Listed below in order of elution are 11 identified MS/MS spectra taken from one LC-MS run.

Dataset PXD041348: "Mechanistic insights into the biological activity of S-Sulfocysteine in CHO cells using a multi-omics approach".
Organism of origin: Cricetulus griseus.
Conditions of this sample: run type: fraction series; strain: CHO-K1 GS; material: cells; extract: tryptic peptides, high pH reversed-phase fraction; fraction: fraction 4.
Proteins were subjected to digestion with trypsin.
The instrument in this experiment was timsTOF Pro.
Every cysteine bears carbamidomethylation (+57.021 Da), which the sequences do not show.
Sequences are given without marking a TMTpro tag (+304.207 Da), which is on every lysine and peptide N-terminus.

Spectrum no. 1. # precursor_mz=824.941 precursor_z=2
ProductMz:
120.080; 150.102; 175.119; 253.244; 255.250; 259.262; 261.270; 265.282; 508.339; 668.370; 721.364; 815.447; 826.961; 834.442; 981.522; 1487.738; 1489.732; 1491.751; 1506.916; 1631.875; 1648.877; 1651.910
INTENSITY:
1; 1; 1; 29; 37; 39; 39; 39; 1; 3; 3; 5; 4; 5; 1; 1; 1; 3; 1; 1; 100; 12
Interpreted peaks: 508.34 = y2 | 668.37 = y3 | 815.45 = y4 | 721.36 = b4 | 834.44 = b5 | 981.52 = b6 | 1648.88 = precursor | 120.08 = immonium F
Candidate sequences: {"ACGQIFCGK": "good"}
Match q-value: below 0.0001

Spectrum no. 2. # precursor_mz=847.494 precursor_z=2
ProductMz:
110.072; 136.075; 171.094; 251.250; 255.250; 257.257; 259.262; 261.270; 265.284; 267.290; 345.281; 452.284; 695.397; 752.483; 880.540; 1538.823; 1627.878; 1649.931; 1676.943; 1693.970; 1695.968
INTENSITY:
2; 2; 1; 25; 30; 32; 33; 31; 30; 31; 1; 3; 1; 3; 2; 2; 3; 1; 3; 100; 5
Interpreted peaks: 752.48 = y4 | 880.54 = y5 | 452.28 = b1 | 1693.97 = precursor | 136.08 = immonium Y
Candidate sequences: {"FAQYQSTIK": "good"}
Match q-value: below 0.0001

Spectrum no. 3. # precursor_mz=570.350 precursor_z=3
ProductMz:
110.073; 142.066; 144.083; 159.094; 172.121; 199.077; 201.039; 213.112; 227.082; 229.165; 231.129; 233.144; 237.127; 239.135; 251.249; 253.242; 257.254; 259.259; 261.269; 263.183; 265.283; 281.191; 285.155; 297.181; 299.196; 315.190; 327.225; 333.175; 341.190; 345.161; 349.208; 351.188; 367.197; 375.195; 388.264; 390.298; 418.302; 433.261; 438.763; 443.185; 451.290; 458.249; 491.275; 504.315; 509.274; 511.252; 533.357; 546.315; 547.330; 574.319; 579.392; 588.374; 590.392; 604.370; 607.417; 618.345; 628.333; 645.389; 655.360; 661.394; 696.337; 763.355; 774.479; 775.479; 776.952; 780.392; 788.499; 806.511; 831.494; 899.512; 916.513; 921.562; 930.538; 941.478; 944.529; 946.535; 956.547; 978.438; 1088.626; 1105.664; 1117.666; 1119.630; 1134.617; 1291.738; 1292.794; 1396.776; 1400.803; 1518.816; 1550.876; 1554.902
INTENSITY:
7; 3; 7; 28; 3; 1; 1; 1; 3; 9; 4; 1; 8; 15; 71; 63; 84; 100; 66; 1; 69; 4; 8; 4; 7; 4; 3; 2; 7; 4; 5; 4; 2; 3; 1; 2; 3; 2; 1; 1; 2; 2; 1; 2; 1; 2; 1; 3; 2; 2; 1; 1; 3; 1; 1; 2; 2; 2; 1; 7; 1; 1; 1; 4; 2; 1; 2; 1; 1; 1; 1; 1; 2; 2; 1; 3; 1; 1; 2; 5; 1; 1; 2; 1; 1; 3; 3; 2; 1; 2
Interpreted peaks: 607.42 = y2 | 806.51 = y4 | 1105.66 = y7 | 1291.74 = y8 | 604.37 = b2 | 661.39 = b3 | 774.48 = b4 | 590.39 = y2-NH3 | 788.50 = y4-H2O | 1088.63 = y7-NH3 | 956.55 = b6-H2O | 390.30 = a1
Candidate sequences: {"LWGLEAQKR": "good"}
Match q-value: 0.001

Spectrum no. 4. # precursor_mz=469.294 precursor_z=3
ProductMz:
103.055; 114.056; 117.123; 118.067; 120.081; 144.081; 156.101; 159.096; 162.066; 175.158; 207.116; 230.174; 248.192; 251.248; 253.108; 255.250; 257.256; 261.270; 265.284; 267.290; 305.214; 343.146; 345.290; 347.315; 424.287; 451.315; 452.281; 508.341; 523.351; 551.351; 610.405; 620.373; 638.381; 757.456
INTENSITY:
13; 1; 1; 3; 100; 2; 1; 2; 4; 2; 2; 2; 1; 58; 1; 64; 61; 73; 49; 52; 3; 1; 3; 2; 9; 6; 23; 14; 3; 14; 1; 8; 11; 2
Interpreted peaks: 451.32 = y1 | 508.34 = y2 | 452.28 = b1 | 551.35 = b2 | 638.38 = b3 | 620.37 = b3-H2O | 424.29 = a1 | 523.35 = a2 | 120.08 = immonium F | 305.21 = cleaved tag
Candidate sequences: {"FVSFLGK": "good"}
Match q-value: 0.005; Protein's organism: Cricetulus griseus

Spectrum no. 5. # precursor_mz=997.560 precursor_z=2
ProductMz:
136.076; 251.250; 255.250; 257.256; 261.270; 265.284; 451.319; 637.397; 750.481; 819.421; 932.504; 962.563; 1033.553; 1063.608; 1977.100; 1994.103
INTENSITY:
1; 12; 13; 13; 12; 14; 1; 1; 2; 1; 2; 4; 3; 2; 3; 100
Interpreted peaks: 451.32 = y1 | 637.40 = y2 | 750.48 = y3 | 819.42 = b4 | 932.50 = b5 | 1033.55 = b6 | 136.08 = immonium Y
Candidate sequences: {"TYSYLTPNLWK": "good"}
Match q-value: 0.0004

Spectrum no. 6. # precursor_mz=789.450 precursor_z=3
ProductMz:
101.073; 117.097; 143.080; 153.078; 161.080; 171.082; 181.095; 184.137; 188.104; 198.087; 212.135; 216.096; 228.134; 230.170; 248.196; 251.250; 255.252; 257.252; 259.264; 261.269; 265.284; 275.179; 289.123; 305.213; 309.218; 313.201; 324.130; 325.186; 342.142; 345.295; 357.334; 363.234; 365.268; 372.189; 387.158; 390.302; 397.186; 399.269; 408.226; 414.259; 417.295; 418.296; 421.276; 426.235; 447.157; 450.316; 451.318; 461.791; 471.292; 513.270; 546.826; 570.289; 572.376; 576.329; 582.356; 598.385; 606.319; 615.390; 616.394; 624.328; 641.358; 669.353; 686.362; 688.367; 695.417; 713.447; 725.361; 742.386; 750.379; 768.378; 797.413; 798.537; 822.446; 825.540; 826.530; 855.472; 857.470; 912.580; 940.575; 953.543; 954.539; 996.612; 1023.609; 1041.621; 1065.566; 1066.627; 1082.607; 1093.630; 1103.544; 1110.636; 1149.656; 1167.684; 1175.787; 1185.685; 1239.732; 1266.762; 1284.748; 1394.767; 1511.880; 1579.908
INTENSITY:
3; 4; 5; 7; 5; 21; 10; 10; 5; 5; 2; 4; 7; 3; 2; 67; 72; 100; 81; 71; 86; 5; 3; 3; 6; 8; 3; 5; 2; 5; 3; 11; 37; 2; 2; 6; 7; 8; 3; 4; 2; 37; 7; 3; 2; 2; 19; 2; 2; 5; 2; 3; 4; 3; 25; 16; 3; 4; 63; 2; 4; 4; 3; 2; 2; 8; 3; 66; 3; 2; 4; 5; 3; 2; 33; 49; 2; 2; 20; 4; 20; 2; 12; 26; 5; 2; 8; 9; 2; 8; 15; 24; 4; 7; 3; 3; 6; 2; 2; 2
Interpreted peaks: 451.32 = y1 | 582.36 = y2 | 742.39 = y3 | 855.47 = y4 | 954.54 = y5 | 1082.61 = y6 | 418.30 = b1 | 616.39 = b3 | 713.45 = b4 | 826.53 = b5 | 940.58 = b6 | 1041.62 = b7 | 1185.69 = b9 | 1284.75 = b10 | 1511.88 = b12 | 725.36 = y3-NH3 | 1065.57 = y6-NH3 | 598.39 = b3-H2O | 1023.61 = b7-H2O | 1110.64 = b8-H2O | 390.30 = a1 | 798.54 = a5 | 912.58 = a6 | 325.19 = internal PLN | 372.19 = internal SGVQ | 426.24 = internal TPLN | 570.29 = internal PLNTSG | 624.33 = internal PTPLNT | 305.21 = cleaved tag
Candidate sequences: {"IPTPLNTSGVQVICMK": "firm"}
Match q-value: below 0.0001

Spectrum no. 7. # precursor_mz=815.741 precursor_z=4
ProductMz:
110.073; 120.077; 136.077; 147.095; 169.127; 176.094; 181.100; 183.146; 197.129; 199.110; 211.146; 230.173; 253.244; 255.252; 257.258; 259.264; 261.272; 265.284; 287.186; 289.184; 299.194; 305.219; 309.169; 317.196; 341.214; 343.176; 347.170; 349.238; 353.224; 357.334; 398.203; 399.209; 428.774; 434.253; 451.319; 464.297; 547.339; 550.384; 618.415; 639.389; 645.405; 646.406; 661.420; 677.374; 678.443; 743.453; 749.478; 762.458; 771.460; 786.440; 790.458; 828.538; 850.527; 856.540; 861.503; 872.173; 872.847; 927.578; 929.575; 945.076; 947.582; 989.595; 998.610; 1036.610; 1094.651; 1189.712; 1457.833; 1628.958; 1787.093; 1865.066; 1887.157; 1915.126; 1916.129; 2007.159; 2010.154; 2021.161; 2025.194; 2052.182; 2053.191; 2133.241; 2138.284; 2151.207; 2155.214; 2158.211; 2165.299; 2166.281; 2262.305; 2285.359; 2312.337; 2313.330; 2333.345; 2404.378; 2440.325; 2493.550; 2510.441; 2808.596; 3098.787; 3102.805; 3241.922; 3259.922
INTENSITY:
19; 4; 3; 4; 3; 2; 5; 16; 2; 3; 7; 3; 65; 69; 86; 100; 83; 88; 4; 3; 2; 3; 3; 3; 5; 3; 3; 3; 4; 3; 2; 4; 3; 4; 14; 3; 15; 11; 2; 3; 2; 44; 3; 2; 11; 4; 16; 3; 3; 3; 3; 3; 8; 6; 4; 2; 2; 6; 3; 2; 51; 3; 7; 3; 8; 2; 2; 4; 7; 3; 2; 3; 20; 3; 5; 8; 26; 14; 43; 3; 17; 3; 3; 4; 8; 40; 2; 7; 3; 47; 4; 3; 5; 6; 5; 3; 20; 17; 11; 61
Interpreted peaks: 451.32 = y1 | 550.38 = y2 | 678.44 = y3 | 749.48 = y4 | 850.53 = y5 | 947.58 = y6 | 1094.65 = y7 | 2021.16 = y12 | 2262.31 = y14 | 2333.35 = y15 | 2404.38 = y16 | 872.17 = y18³⁺ | 434.25 = b1 | 547.34 = b2 | 646.41 = b3 | 743.45 = b4 | 856.54 = b5 | 927.58 = b6 | 998.61 = b7 | 1787.09 = b11 | 1916.13 = b12 | 2053.19 = b13 | 2166.28 = b14 | 2313.33 = b15 | 861.50 = b18³⁺ | 661.42 = y3-NH3 | 929.58 = y6-H2O | 1189.71 = y8-H2O | 618.42 = a3 | 2025.19 = a13 | 2138.28 = a14 | 3259.92 = precursor | 398.20 = internal PTAQ | 677.37 = internal DKE | 790.46 = internal LDKE | 110.07 = immonium H
Candidate sequences: {"ELVPIAAQLDKEHLFPTAQVK": "firm"}
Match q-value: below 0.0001; Protein's organism: Cricetulus griseus

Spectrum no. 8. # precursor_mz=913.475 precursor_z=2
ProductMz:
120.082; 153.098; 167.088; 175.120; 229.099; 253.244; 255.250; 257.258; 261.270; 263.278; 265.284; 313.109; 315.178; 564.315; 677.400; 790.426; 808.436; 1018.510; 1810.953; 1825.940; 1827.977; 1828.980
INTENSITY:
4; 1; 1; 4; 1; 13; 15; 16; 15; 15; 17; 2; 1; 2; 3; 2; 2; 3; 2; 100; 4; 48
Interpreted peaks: 175.12 = y1 | 790.43 = y7 | 1018.51 = y9 | 564.32 = b2 | 677.40 = b3 | 808.44 = b4 | 1825.94 = precursor | 120.08 = immonium F
Candidate sequences: {"CVLMPMPSLGFNR": "good"}
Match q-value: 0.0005; Protein's organism: Cricetulus griseus

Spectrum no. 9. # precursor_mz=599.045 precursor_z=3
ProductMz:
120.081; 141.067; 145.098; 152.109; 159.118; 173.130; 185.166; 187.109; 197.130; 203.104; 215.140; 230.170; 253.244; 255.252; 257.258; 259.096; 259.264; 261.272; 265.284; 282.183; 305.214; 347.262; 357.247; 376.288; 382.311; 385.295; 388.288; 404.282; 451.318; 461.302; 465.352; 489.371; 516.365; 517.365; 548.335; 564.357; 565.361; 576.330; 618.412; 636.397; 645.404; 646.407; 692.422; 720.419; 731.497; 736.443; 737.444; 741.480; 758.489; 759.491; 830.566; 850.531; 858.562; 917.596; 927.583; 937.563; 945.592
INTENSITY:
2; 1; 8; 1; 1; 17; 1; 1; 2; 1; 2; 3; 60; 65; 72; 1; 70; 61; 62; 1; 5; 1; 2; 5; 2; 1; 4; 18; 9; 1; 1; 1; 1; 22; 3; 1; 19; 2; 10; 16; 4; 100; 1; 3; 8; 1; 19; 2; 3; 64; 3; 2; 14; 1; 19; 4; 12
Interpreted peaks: 451.32 = y1 | 565.36 = y2 | 636.40 = y3 | 737.44 = y4 | 850.53 = y5 | 937.56 = y6 | 404.28 = b1 | 517.37 = b2 | 646.41 = b3 | 759.49 = b4 | 858.56 = b5 | 945.59 = b6 | 548.34 = y2-NH3 | 720.42 = y4-NH3 | 741.48 = b4-H2O | 927.58 = b6-H2O | 376.29 = a1 | 489.37 = a2 | 618.41 = a3 | 731.50 = a4 | 830.57 = a5 | 917.60 = a6 | 187.11 = internal VS | 215.14 = internal IT | 305.21 = cleaved tag
Candidate sequences: {"VLELVSITANK": "firm"}
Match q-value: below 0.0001

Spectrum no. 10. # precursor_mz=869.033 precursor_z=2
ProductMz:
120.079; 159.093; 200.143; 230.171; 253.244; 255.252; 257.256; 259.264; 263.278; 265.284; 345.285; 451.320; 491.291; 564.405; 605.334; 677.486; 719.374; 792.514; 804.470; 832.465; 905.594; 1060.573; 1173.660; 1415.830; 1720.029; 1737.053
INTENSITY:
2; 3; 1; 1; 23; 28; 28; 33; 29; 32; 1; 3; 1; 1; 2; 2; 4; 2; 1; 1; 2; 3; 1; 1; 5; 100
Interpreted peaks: 451.32 = y1 | 564.41 = y2 | 677.49 = y3 | 792.51 = y4 | 905.59 = y5 | 491.29 = b1 | 605.33 = b2 | 719.37 = b3 | 832.47 = b4 | 1060.57 = b6 | 1173.66 = b7 | 804.47 = a4 | 1737.05 = precursor | 159.09 = immonium W
Candidate sequences: {"WNNILDLLK": "good"}
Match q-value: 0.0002; Protein's organism: Cricetulus griseus

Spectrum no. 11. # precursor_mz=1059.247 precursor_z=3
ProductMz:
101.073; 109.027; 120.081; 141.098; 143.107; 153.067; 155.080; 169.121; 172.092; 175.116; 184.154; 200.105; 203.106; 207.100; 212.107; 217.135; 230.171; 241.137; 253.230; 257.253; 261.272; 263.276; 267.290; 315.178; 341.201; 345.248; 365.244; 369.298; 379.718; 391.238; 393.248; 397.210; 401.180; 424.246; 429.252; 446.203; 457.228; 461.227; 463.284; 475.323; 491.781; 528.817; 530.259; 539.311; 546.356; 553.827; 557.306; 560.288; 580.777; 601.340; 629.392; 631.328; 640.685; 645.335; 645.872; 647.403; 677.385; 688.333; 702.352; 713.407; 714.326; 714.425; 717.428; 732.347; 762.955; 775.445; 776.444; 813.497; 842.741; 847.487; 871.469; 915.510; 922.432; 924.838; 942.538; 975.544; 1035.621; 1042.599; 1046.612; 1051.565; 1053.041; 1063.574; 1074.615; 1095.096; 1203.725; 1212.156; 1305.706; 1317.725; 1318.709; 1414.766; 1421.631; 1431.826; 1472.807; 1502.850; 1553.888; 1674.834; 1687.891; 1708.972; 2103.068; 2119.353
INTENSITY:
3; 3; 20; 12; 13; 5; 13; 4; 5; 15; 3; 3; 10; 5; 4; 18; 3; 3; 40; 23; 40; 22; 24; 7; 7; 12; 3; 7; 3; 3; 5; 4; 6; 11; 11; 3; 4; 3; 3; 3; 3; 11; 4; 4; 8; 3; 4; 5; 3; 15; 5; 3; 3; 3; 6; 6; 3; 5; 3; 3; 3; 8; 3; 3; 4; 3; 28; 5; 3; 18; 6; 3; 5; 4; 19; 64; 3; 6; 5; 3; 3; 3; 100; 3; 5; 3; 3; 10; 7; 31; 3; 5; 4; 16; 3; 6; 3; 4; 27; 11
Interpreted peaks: 175.12 = y1 | 601.34 = y7 | 714.43 = y8 | 813.50 = y9 | 942.54 = y10 | 1317.73 = y13 | 1414.77 = y14 | 1051.57 = y21²⁺ | 475.32 = b2 | 546.36 = b3 | 647.40 = b4 | 776.44 = b5 | 847.49 = b6 | 975.54 = b7 | 1074.62 = b8 | 1318.71 = b10 | 1431.83 = b11 | 1502.85 = b12 | 629.39 = b4-H2O | 1687.89 = b14-NH3 | 1046.61 = a8 | 155.08 = internal GP | 200.11 = internal AQ | 429.25 = internal PFLA | 560.29 = internal PFLAM | 631.33 = internal PFLAMA | 120.08 = immonium F
Candidate sequences: {"AVATEAQVPFLAMAGPEFVEVIGGLGAAR": "firm"}
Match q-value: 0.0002